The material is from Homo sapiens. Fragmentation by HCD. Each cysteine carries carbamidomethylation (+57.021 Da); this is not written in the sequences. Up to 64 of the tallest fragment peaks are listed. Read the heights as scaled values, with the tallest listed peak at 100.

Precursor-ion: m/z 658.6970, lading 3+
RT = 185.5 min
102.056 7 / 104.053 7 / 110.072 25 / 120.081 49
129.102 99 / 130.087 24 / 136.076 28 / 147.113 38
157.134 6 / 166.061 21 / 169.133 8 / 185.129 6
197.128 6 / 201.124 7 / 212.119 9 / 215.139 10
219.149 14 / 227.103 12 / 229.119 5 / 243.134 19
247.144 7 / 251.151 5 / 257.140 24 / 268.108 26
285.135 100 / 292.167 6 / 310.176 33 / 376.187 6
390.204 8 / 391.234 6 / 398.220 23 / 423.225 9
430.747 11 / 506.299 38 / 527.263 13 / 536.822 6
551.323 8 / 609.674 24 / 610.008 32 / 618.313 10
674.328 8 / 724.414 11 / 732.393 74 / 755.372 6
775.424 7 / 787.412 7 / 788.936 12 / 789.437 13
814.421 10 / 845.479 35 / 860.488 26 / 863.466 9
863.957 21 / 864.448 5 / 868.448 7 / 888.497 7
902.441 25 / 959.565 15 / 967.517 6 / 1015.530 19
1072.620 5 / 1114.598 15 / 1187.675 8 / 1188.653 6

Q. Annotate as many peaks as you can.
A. y1 at 147.11 | y2 at 310.18 | y4 at 506.30 | y6 at 732.39 | y7 at 860.49 | y7++ at 430.75 | y8 at 959.57 | y9++ at 536.82 | y10 at 1187.68 | y12++ at 724.41 | y13++ at 788.94 | y14++ at 845.48 | y15+++ at 609.67 | b2 at 285.14 | b3 at 398.22 | b4 at 527.26 | b5 at 674.33 | b6 at 787.41 | b7 at 902.44 | b8 at 1015.53 | b9 at 1114.60 | y1-H2O at 129.10 | y1-NH3 at 130.09 | y2-H2O at 292.17 | y3-H2O at 391.23 | y5-NH3 at 618.31 | a2 at 257.14 | int. PV-CO at 169.13 | int. PV at 197.13 | int. LD-CO at 201.12 | int. LE-CO at 215.14 | int. PE at 227.10 | int. LD at 229.12 | int. LE at 243.13 | int. HL at 251.15 | int. FLD at 376.19 | int. LEF at 390.20 | int. PEPV at 423.23 | imm(E) at 102.06 | imm(H) at 110.07 | imm(F) at 120.08 | imm(Y) at 136.08 | y15+++ isotope at 610.01 | y13++ isotope at 789.44

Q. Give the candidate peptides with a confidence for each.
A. FHLEFLDLVKPEPVYK - confident